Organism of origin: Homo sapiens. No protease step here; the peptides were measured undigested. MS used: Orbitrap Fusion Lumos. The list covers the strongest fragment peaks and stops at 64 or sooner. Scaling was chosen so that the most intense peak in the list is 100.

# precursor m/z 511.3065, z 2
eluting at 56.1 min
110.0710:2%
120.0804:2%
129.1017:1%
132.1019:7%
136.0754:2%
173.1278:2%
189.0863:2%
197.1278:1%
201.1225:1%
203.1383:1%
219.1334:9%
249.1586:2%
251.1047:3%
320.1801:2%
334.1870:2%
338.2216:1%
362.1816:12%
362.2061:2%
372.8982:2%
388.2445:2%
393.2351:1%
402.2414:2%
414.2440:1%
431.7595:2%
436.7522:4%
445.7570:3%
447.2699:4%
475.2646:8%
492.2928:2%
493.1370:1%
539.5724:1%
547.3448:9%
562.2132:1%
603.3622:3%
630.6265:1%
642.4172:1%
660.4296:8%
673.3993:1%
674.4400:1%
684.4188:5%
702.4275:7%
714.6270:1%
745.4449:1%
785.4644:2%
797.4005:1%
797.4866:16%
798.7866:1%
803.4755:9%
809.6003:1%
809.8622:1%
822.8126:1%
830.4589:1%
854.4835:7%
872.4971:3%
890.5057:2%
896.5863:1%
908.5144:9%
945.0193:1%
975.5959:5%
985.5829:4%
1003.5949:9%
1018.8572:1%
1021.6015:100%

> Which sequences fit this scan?
[Gln->pyro-Glu]-QLHIKVTSL, probability 99%

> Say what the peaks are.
[(1021.6015, "p"), (797.4866, "y(7)"), (362.1816, "b(3)"), (547.3448, "y(5)"), (803.4755, "b(7)"), (219.1334, "y(2)"), (475.2646, "b(4)"), (660.4296, "y(6)"), (702.4275, "b(6)"), (132.1019, "y(1)"), (684.4188, "b(6)-H2O"), (436.7522, "b(8)-H2O++"), (447.2699, "a(4)"), (872.4971, "b(8)-H2O"), (603.3622, "b(5)"), (445.7570, "b(8)++"), (402.2414, "b(7)++"), (334.1870, "a(3)"), (785.4644, "b(7)-H2O"), (890.5057, "b(8)"), (189.0863, "int TS"), (320.1801, "y(3)"), (110.0710, "imm(H)"), (393.2351, "b(7)-H2O++"), (642.4172, "y(6)-H2O"), (197.1278, "a(2)"), (201.1225, "y(2)-H2O")]

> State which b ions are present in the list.
b3, b4, b5, b6, b7 and b8.

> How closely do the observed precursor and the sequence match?
The computed m/z is 511.3057; the error is therefore +1.6 ppm.